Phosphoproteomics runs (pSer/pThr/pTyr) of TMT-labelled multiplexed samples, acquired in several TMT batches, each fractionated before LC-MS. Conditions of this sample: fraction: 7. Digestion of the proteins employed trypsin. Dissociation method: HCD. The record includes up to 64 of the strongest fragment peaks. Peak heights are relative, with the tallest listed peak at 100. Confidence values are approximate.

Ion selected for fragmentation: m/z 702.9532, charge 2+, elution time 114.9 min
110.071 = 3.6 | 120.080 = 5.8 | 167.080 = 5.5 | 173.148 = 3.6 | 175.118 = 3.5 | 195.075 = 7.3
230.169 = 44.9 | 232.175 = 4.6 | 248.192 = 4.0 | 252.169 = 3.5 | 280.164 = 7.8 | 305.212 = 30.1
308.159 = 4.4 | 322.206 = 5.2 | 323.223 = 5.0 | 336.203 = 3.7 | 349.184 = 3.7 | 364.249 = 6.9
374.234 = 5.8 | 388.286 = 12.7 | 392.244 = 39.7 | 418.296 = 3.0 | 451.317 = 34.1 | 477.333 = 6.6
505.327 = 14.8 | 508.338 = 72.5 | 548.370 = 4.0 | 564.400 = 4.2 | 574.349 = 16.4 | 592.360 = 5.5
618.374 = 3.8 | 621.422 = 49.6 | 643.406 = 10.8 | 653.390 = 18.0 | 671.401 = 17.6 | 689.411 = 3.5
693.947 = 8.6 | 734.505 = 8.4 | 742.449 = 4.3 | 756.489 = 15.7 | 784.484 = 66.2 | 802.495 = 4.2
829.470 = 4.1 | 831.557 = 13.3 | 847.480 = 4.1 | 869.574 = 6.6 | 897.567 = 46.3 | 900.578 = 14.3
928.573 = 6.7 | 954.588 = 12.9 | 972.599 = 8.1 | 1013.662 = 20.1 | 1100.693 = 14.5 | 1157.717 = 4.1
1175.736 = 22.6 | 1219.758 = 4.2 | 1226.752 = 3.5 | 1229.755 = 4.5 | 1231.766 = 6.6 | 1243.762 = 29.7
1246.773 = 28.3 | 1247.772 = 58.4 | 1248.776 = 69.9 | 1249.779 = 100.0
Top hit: (+304.21)-SLS(-18.01)PIIGK(+304.21) (90%)
Modifications: a TMTpro tag on the N-terminus, dehydration on S3 and a TMTpro tag on K8
Monoisotopic mass: 1403.8997 Da
Cleavages seen: 7 of 7
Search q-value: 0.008
Peaks accounted for: 167.080 is internal S(-18.01)P; 280.164 is internal LS(-18.01)P; 305.212 is whole tag; 364.249 is a1+; 392.244 is b1+; 451.317 is y1+; 477.333 is a2+; 505.327 is b2+; 508.338 is y2+; 574.349 is b3+; 621.422 is y3+; 643.406 is a4+; 653.390 is b4-H2O+; 671.401 is b4+; 693.947 is precursor-H2O++; 734.505 is y4+; 756.489 is a5+; 784.484 is b5+; 831.557 is y5+; 869.574 is a6+; 897.567 is b6+; 900.578 is y6+; 954.588 is b7+; 1013.662 is y7+